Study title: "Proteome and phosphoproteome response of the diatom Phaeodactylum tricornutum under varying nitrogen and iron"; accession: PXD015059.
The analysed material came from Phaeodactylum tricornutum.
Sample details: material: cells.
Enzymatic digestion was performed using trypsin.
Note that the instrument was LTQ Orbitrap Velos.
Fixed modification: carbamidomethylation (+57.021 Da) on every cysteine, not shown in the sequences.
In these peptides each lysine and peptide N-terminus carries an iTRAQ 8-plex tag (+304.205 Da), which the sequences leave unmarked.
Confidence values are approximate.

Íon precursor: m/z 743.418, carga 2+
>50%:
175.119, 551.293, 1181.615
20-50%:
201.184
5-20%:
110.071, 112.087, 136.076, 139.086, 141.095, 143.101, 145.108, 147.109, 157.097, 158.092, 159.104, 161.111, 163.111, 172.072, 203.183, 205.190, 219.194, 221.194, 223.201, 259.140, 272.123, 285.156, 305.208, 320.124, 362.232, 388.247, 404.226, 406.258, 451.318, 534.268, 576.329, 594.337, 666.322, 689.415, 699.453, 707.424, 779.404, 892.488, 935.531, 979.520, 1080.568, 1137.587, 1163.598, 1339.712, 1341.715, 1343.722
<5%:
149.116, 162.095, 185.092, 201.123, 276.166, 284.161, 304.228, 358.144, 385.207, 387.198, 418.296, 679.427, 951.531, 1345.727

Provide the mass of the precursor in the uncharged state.
By the relation M = (m/z − 1.00728) × 2, M is 1484.821 Da.

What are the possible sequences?
TTSLIDFGATR
Posterior probability: 0.99

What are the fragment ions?
y5	551.29
y1	175.12
y10	1080.57
y9	979.52
y6	666.32
y2-NH3	259.14
y1-NH3	158.09
b6	935.53
y7	779.40
b3	594.34
y4	404.23
b1	406.26
b4	707.42
y5-NH3	534.27
DFG internal	320.12
y8	892.49
immonium R-NH3	112.09
b3-H2O	576.33
b4-H2O	689.42
a4	679.43
y2	276.17
y4-NH3	387.20
SL internal	201.12

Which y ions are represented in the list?
y1, y2, y4, y5, y6, y7, y8, y9 and y10.